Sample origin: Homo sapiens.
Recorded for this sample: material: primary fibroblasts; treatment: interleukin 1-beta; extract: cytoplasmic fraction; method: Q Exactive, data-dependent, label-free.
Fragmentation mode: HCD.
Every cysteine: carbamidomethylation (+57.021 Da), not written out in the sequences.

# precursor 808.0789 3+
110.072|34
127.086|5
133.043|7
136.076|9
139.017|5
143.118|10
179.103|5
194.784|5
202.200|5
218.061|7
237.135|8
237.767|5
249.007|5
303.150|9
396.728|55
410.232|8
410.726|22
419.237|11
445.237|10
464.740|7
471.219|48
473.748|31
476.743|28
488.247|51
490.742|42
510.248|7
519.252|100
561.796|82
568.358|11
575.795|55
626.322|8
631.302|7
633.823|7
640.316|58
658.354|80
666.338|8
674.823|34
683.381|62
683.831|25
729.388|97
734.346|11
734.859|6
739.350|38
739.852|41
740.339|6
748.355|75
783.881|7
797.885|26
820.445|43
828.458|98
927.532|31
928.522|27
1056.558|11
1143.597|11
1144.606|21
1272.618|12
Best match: ILRGQDHCGIESEVVAGIPRTD
Match probability: 0.99
Modifications: only the fixed ones | Calculated monoisotopic mass: 2421.2071 Da | Error: +3.2 ppm | Explained intensity: 72% | Neutral mass: 2421.215 Da | Order taken from the database: I1-Q5, G17-I18, P19-D22
Annotation: b9++ (519.252), y8 (828.458), y7 (729.388), y6 (658.354), b13++ (748.355), b6 (683.381), b11++ (640.316), b10++ (575.795), y4 (488.247), y4-NH3 (471.219), b7 (820.445), b8++ (490.742), b13-H2O++ iso1 (739.852), b13-H2O++ (739.350), immonium H (110.072), b12-H2O++ (674.823), y9 (927.532), b14++ (797.885), b12++ (683.831), b7++ (410.726), y11 (1143.597), b5 (568.358), b9-H2O++ (510.248), immonium C(cam) (133.043), int(CG) (218.061)